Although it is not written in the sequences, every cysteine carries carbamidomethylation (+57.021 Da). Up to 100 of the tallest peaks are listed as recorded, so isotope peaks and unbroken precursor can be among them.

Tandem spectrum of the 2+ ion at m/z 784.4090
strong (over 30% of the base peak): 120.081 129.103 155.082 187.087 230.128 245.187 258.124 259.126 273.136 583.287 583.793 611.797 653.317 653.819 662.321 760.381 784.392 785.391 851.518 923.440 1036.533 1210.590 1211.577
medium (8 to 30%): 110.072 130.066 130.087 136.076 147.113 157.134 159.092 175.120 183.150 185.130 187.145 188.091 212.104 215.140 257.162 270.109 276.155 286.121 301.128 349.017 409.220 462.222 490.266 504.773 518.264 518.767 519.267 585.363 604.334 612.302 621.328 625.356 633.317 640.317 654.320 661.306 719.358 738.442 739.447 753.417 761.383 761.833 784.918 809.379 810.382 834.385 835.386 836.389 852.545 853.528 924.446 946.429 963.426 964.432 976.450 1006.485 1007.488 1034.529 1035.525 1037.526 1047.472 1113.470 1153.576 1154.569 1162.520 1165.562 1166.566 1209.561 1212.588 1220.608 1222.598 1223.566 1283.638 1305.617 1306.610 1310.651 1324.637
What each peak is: 245.187 y2, 185.130 b2, 661.306 b6, 760.381 b7, 923.440 b8, 462.222 b8++, 1036.533 b9, 518.767 b9++, 1165.562 b10, 583.287 b10++, 1222.598 b11, 611.797 b11++, 662.321 b12++, 1305.617 b12-H2O, 653.317 b12-H2O++, 157.134 a2, 633.317 a6, 110.072 imm(H), 136.076 imm(Y), 519.267 b9++ M+1, 583.793 b10++ M+1, 612.302 b11++ M+1, 653.819 b12-H2O++ M+1, 654.320 b12-H2O++ M+2, 761.383 b7 M+1, 924.446 b8 M+1, 1166.566 b10 M+1, 1306.610 b12-H2O M+1
Sequence: ALSDHHVYLEGTLL - confident, 99%
Elemental formula: C71H110N18O22
Precursor error: -0.5 ppm
Explained intensity: 35%
Backbone bonds with an ion: 8 of 13
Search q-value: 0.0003
Precursor neutral mass: 1566.803 Da

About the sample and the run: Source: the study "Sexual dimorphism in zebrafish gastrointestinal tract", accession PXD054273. Sample organism: Danio rerio. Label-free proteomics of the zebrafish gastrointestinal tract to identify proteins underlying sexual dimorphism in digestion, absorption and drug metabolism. Sample details: material: gastrointestinal tract. The proteins had been digested by trypsin. Instrument: Q Exactive HF (fragmentation by HCD).